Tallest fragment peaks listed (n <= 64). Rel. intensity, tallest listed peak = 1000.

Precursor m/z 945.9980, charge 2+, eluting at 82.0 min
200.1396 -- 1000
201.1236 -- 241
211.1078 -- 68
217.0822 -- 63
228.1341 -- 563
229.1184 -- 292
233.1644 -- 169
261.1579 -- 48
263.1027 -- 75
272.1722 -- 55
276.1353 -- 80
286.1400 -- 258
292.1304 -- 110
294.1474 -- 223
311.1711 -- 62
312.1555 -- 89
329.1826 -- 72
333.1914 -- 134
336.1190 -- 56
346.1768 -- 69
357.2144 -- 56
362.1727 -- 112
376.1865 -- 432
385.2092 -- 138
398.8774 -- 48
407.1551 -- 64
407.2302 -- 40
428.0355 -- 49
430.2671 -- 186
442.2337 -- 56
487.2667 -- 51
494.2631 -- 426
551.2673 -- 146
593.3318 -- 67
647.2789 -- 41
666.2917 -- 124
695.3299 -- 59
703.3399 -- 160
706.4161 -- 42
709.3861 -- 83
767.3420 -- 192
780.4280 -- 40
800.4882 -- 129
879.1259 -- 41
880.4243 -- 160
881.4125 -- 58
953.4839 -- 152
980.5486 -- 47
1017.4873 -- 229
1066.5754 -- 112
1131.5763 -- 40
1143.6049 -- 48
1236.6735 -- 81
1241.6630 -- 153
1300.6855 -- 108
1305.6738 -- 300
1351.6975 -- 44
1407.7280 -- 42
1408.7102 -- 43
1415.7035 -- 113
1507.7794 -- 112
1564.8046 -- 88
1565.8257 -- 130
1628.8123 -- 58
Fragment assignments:
- a2, 201.1236
- b2-18, 211.1078
- b2, 229.1184
- b3, 286.1400
- a4, 357.2144
- b4, 385.2092
- y7, 709.3861
- y8, 780.4280
- y10, 980.5486
- y11, 1143.6049
- y13, 1407.7280
Suggested sequence: DIGVVTYYSLASGFLTGK
Probability correct: 0.90
Elemental formula: C88H135N19O27
Monoisotopic mass: 1889.9775 Da
Share of listed intensity explained: 15%
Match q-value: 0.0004
Precursor neutral mass: 1889.981 Da

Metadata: Cleavage enzyme: trypsin.